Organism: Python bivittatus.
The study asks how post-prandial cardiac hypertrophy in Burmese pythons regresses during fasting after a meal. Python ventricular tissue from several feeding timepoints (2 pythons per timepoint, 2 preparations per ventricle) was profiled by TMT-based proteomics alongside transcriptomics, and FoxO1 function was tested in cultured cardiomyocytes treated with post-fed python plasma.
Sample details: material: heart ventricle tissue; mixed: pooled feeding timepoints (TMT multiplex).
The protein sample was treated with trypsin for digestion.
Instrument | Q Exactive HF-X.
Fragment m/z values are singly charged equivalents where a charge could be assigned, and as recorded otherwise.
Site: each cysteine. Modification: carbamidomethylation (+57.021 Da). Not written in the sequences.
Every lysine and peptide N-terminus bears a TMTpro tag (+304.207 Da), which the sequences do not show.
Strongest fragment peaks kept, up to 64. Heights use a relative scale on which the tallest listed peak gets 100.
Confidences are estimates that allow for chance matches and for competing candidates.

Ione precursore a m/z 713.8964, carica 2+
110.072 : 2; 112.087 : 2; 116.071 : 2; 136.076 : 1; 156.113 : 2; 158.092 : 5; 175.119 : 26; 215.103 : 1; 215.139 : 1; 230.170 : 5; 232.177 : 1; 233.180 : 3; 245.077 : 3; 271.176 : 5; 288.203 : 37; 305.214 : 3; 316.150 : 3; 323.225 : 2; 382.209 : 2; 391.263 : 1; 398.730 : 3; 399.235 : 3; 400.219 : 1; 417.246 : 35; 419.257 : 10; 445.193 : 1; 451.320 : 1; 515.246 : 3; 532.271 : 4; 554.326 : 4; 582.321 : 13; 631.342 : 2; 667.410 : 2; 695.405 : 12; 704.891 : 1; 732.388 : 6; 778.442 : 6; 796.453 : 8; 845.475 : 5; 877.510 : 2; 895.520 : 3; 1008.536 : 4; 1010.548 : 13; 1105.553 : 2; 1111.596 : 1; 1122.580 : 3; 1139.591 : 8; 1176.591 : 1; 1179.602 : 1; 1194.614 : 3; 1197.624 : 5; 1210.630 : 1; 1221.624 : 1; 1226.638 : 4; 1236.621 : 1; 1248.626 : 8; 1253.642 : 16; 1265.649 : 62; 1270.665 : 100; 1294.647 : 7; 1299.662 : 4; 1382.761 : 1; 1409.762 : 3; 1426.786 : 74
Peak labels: [(175.119, "y1+ +R"), (288.203, "y2+ +L"), (417.246, "y3+ +E"), (532.271, "y4+ +D"), (631.342, "y5+ +V"), (732.388, "y6+ +T"), (845.475, "y7+ +I"), (1008.536, "y8+ +Y"), (419.257, "b1+ +N"), (582.321, "b2+ +Y"), (695.405, "b3+ +I"), (796.453, "b4+ +T"), (895.520, "b5+ +V"), (1010.548, "b6+ +D"), (1139.591, "b7+ +E"), (158.092, "y1-NH3+"), (271.176, "y2-NH3+"), (399.235, "y3-H2O+"), (400.219, "y3-NH3+"), (515.246, "y4-NH3+"), (778.442, "b4-H2O+"), (877.510, "b5-H2O+"), (391.263, "a1+"), (554.326, "a2+"), (667.410, "a3+"), (1111.596, "a7+"), (704.891, "precursor-H2O++"), (1426.786, "precursor+"), (215.103, "VD internal"), (215.139, "IT internal"), (245.077, "DE internal"), (316.150, "TVD internal"), (445.193, "TVDE internal"), (112.087, "immonium R-NH3"), (136.076, "immonium Y"), (305.214, "tag ion")]
Assignment: NYITVDELR
Match confidence: almost certain, 99%
Close rivals: none close
Modifications: only the fixed ones
Theoretical neutral mass: 1425.7788 Da
Precursor error: -0.4 ppm
Bond coverage: 8 of 8
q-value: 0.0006
Protein: Alpha-actinin-1 isoform X4 (ACTN1, A0A9F2QB36)
Protein positions: 863-871
Residues whose order the peaks leave open: none